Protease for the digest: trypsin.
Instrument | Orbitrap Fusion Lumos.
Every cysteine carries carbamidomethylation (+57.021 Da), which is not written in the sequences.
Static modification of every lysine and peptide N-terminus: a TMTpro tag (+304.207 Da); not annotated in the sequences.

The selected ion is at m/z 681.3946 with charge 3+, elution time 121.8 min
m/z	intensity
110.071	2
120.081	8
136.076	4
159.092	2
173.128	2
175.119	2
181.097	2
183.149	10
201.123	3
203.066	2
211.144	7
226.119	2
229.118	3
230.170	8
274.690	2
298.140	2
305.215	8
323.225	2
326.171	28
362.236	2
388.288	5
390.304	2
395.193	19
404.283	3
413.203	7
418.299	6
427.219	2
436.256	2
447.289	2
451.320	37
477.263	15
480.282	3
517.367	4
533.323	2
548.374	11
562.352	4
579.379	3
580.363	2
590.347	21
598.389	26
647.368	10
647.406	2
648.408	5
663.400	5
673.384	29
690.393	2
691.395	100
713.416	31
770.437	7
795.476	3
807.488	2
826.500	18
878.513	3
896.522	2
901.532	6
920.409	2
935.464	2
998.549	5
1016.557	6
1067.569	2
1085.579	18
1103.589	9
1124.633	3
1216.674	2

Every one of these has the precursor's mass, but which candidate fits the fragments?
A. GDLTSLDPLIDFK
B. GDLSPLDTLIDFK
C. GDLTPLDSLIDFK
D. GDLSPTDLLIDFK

C - GDLTPLDSLIDFK. The b and y ions that match come to 10 for A, 9 for B, 12 for C and 9 for D.

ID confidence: very strong
Matched peaks: immonium F (120.081); int(SL-CO) (173.128); int(PL-CO) (183.149); int(SL) (201.123); int(DS) (203.066); int(PL) (211.144); int(DL) (229.118); whole tag (305.215); int(PLD) (326.171); b1 (362.236); int(PLDS) (413.203); int(DLTP) (427.219); y1 (451.320); b2 (477.263); a3 (562.352); b3 (590.347); y2 (598.389); a4 (663.400); b4-H2O (673.384); b4 (691.395); y3 (713.416); b5-H2O (770.437); y4 (826.500); b6 (901.532); b7-H2O (998.549); b7 (1016.557); b8-H2O (1085.579); b8 (1103.589); b9 (1216.674)